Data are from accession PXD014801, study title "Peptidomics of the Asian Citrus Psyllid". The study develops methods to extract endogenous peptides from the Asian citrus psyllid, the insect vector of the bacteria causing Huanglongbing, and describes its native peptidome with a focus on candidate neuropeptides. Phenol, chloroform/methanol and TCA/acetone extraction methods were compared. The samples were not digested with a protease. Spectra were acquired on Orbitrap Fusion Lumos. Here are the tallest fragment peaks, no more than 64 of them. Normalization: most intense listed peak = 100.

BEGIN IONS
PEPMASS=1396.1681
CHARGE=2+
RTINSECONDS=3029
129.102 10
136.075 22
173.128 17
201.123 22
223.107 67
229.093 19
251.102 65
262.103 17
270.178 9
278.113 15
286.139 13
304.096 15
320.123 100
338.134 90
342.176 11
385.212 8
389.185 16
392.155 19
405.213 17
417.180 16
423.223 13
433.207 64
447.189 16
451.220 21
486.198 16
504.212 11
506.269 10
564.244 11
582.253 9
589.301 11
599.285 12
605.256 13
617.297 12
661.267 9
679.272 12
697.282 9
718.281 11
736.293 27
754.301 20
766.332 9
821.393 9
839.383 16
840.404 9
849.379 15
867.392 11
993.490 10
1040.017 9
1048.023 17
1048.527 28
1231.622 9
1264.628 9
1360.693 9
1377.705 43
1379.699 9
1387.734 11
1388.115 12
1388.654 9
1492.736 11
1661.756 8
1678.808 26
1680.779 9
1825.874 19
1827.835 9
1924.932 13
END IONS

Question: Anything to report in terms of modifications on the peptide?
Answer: Negative.

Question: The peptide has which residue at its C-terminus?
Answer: Glutamate (E).

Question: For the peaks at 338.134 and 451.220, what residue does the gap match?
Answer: The gap amounts to 113.086; the matching residue is leucine or isoleucine (L/I) at residue mass 113.084.

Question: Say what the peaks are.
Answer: y2 +NE at 262.103, y6 at 766.332, y8 +KV at 993.490, y10 +RD at 1264.628, y11 +L at 1377.705, y12 +D at 1492.736, y14 +GE at 1678.808, y15 +F at 1825.874, y16 +V at 1924.932, y18^2+ +GI at 1048.023, b2 +SY at 251.102, b3 +S at 338.134, b4 +L at 451.220, b5 +M at 582.253, b6 +D at 697.282, b7 +G at 754.301, b8 +I at 867.392, y11-NH3 at 1360.693, y14-NH3 at 1661.756, b3-H2O at 320.123, b4-H2O at 433.207, b5-H2O at 564.244, b6-H2O at 679.272, b7-H2O at 736.293, b8-H2O at 849.379, a2 at 223.107, a4 at 423.223, internal SL-CO at 173.128, internal SL at 201.123, internal NN at 229.093, internal GIV at 270.178, internal NY at 278.113, internal DGI at 286.139, internal MDG at 304.096, internal LNN at 342.176, internal NNY at 392.155, internal LMDG at 417.180, internal SLMD at 447.189, Y immonium at 136.075, y18^2+ 13C at 1048.527

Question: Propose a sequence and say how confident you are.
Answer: SYSLMDGIVFGEDLRDKVLNNYNE (99%)

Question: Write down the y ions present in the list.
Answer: y2, y6, y8, y10, y11, y12, y14, y15, y16 and y18.

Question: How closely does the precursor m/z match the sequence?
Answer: +1.6 ppm, based on a calculated m/z of 1396.1658.

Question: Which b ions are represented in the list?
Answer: b2, b3, b4, b5, b6, b7 and b8.

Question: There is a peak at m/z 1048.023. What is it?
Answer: At m/z 1048.023: y18^2+, corresponding to the last 18 residues (GIVFGEDLRDKVLNNYNE), charge 2+.